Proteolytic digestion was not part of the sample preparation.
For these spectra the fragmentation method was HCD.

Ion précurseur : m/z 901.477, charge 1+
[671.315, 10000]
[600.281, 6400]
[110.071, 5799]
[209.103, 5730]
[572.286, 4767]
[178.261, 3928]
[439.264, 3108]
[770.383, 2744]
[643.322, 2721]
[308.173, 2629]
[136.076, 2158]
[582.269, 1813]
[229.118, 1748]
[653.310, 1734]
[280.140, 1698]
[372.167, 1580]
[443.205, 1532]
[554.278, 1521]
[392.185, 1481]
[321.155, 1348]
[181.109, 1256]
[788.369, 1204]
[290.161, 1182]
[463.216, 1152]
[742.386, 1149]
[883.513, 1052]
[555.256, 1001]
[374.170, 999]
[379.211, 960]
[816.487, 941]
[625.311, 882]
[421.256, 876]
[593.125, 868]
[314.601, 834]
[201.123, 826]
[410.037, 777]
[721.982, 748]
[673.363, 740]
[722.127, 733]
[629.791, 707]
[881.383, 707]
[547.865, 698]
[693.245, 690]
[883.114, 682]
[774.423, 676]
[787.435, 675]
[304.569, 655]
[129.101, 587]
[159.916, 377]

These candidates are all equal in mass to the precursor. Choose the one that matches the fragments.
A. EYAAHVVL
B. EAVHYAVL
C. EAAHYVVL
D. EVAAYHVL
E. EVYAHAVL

Answer: E

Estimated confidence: very strong, 99%
Ions assigned: b6 671.315; b5 600.281; immonium H 110.071; int(AH) 209.103; a5 572.286; y4 439.264; b7 770.383; a6 643.322; int(HAV) 308.173; immonium Y 136.076; b5-H2O 582.269; b2 229.118; b6-H2O 653.310; int(AHA) 280.140; int(YAH) 372.167; int(YAHA) 443.205; b3 392.185; int(AH-CO) 181.109; b4 463.216; a7 742.386; int(AHAV) 379.211; y4-H2O 421.256; a2 201.123; y6 673.363